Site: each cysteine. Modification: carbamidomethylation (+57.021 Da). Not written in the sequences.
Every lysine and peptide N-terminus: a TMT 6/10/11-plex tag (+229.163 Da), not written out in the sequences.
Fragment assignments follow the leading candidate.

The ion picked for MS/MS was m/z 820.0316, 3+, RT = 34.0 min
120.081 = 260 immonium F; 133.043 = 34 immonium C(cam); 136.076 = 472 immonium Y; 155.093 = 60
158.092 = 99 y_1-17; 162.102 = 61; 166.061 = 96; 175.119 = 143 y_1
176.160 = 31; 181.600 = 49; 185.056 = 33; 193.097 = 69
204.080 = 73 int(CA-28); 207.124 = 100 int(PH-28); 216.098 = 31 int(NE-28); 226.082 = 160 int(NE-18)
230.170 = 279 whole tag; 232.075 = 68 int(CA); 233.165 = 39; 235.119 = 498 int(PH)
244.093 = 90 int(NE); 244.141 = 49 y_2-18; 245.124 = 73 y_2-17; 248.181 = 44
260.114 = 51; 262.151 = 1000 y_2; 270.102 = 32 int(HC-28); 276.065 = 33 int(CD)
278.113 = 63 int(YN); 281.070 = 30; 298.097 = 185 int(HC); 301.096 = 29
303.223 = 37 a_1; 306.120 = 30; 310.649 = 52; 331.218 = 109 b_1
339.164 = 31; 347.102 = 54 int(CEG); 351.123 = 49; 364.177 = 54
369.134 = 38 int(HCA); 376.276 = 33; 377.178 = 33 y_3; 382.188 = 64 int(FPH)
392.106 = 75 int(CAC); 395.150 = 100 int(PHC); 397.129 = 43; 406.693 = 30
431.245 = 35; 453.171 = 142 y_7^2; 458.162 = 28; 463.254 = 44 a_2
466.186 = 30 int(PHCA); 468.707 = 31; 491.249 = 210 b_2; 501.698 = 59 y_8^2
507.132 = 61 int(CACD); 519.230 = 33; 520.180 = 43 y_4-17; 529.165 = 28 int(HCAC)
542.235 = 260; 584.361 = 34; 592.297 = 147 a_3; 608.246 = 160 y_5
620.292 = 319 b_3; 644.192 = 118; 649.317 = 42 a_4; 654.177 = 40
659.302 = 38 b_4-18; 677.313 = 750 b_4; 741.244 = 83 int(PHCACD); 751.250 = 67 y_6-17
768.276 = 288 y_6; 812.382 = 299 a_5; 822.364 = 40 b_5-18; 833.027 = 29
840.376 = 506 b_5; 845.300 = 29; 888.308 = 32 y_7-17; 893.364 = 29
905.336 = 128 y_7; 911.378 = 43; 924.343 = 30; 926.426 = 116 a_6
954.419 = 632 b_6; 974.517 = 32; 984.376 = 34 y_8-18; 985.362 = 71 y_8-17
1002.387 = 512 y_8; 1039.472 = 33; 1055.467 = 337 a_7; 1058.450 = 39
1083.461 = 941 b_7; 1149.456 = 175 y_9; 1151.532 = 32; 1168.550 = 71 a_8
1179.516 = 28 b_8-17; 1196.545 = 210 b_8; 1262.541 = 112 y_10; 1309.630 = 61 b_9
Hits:
#1 TCEGYNEIIFPHCACDSR, very strong
Modified residues: only the fixed ones
Formula: C100[13C]4H157N28[15N]O34S3
Error: +0.6 ppm
Matched intensity: 86%
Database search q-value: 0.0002
Source protein: Sorting nexin-27 (Snx27, Q8K4V4)
Position in protein: 418-435
Order not shown by the fragments: A14-C15

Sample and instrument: Sample organism: Rattus norvegicus. Sample conditions: material: whole brain. The protein sample was treated with trypsin for digestion. Run on Orbitrap Fusion, fragmented with HCD.